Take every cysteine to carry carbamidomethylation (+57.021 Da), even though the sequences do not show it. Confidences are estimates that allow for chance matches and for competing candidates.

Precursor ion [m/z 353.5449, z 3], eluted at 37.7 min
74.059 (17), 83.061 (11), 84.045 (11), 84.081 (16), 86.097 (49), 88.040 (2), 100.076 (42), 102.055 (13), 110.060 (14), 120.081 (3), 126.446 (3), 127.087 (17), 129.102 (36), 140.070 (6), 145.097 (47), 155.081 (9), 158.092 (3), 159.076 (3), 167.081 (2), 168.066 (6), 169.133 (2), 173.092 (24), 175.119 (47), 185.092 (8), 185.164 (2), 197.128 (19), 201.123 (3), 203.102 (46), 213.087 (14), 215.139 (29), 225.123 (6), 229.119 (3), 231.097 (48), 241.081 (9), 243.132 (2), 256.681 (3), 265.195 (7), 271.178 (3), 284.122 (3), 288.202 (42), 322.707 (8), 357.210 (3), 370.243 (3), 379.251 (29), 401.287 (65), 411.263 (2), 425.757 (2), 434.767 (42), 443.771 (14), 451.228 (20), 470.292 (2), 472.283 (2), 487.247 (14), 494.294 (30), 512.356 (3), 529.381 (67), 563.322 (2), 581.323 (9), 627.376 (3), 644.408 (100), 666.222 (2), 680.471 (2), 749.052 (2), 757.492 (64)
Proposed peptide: ATELDKLLR (confident, 99%)
Molecular formula: C46H83N13O15; Calculated monoisotopic mass: 1057.6132 Da; Explained intensity: 78%; Cleavages seen: 8 of 8; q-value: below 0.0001; Organism: Sordaria macrospora; Measured neutral mass: 1057.613 Da
Peaks accounted for:
74.059 → Imm-T
84.045 → Imm-E-H2O
84.081 → Imm-K-NH3
86.097 → Imm-L/I
88.040 → Imm-D
102.055 → Imm-E
145.097 → a2
155.081 → b2-H2O
158.092 → y1-NH3
173.092 → b2
175.119 → y1
201.123 → int. LD-CO
203.102 → int. TE-CO
213.087 → int. TE-H2O
215.139 → int. EL-CO
225.123 → int. EL-H2O
229.119 → int. LD
231.097 → int. TE
243.132 → int. EL
256.681 → y4-NH3++
265.195 → y4++
271.178 → y2-NH3
284.122 → b3-H2O
288.202 → y2
322.707 → y5++
357.210 → int. LDK
370.243 → y6-H2O++
379.251 → y6++
401.287 → y3
434.767 → y7-H2O++
443.771 → y7++
494.294 → y8++
512.356 → y4-NH3
529.381 → y4
627.376 → y5-NH3
644.408 → y5
757.492 → y6

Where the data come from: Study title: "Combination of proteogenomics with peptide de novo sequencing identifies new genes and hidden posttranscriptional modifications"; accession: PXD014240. The specimen is from Sordaria macrospora. Recorded for this sample: strain: R19027 (wild type); genotype: wild type; genome: PRJNA391581; material: mycelium; time: 7 days; medium: BMM liquid medium; method: trypsin digestion, pH 8. The peptides result from digestion with trypsin.